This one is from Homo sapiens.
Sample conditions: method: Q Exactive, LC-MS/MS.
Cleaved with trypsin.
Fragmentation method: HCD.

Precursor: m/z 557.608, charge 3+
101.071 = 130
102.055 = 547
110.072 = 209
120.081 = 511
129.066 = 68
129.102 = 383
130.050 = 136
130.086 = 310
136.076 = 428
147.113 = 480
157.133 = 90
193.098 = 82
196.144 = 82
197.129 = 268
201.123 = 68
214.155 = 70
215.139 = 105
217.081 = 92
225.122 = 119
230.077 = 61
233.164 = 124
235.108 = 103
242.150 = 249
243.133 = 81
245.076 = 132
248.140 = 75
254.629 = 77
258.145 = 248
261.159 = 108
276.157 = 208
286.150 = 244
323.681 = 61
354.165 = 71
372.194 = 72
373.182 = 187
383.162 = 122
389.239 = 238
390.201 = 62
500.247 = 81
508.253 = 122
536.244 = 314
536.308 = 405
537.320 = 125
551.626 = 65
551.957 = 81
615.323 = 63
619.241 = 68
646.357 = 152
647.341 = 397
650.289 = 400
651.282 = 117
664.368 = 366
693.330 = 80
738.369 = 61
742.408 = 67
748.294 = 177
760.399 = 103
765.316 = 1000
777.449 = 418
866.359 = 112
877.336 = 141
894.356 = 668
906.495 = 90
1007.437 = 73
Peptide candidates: {"[Acetyl]-SRSYNDELQFLEK": "99%"}
Modifications: acetylation on the N-terminus
Calculated monoisotopic mass: 1669.7948 Da
Source protein: RNA-splicing ligase RtcB homolog (RTCB, Q9Y3I0)
Protein positions: 2-14
Precursor neutral mass: 1669.802 Da
Order not shown by the fragments: none
What each peak is: 101.07 immonium Q, 102.06 a1, 120.08 immonium F, 129.10 y1-H2O, 130.05 b1, 130.09 y1-NH3, 136.08 immonium Y, 147.11 y1, 214.16 int. LQ-CO, 215.14 int. EL-CO, 217.08 int. DE-CO, 225.12 int. EL-H2O, 230.08 int. ND, 233.16 int. FL-CO, 242.15 int. LQ, 243.13 int. EL, 245.08 int. DE, 258.15 y2-H2O, 261.16 int. FL, 276.16 y2, 286.15 b2, 323.68 y5-H2O^2, 372.19 int. FLE-H2O, 373.18 b3, 383.16 b6^2, 389.24 y3, 390.20 int. FLE, 508.25 a4, 536.24 b4, 536.31 y4, 646.36 y5-H2O, 647.34 y5-NH3, 650.29 b5, 664.37 y5, 693.33 y11^2, 748.29 b6-NH3, 765.32 b6, 777.45 y6, 866.36 a7, 877.34 b7-NH3, 894.36 b7, 906.50 y7, 1007.44 b8